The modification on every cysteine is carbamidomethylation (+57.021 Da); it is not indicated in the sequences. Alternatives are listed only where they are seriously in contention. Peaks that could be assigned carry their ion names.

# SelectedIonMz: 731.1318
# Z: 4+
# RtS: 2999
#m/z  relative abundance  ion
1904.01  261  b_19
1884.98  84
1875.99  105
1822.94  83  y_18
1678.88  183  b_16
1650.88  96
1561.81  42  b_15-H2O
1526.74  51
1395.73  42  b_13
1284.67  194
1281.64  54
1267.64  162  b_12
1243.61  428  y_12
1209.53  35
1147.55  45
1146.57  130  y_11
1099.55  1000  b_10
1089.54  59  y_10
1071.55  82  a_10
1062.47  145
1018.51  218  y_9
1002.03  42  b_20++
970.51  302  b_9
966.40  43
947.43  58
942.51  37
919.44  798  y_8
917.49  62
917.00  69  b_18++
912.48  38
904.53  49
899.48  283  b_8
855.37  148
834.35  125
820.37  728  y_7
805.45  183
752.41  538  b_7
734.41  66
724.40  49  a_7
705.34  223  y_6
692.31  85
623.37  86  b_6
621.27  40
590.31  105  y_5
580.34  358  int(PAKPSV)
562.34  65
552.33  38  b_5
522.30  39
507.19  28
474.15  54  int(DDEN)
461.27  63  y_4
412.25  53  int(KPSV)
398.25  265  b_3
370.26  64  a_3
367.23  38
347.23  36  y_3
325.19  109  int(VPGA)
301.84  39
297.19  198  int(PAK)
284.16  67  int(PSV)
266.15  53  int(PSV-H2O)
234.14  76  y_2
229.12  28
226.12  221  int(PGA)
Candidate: RQIPGAEFAEPAKPSVPGAVVDDENLSK [very strong]
Precursor mass error: +1.7 ppm; Protein: Eukaryotic translation initiation factor 2A (SMACR_06419, A0A8S8ZIL4); Precursor neutral mass: 2920.498 Da; Order not shown by the fragments: R1-I3, P4-G5, P11-A12, P14-V16, S27-K28

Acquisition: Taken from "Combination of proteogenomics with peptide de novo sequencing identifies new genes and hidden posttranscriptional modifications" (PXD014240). The origin of the sample is Sordaria macrospora. Conditions of this sample: strain: R19027 (wild type); genotype: wild type; genome: PRJNA391581; material: mycelium; time: 7 days; medium: BMM liquid medium; method: trypsin digestion, pH 8. Protease: trypsin.